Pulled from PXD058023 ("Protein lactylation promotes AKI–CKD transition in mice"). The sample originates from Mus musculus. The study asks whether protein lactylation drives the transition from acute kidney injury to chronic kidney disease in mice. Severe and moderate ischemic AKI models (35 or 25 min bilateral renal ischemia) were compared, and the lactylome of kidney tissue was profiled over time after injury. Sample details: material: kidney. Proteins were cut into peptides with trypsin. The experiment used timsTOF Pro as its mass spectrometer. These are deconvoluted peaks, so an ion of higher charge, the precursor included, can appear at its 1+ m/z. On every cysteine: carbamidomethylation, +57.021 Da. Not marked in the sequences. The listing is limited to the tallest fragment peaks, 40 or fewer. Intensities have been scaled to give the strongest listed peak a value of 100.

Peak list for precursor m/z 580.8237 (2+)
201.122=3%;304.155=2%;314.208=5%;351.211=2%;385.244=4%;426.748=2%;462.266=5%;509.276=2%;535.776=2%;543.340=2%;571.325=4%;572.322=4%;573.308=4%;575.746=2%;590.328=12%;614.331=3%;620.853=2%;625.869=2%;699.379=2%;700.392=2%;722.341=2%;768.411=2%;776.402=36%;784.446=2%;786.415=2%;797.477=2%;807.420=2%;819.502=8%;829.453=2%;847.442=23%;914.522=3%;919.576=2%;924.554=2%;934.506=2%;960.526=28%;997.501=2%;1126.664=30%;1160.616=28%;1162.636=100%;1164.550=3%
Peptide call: SLLAWQSLSR
Probability: 99%
Formula: C52H85N15O15
Share of listed intensity explained: 39%
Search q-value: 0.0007
Organism: Mus musculus
Order not fixed by the main ion series: S1-L2, L8-R10
Assigned peaks:
462.27 y4
590.33 y5
776.40 y6
847.44 y7
960.53 y8
201.12 b2
314.21 b3
385.24 b4
571.33 b5
699.38 b6
786.42 b7
573.31 y5-17
768.41 b7-18
572.32 precursor-17^2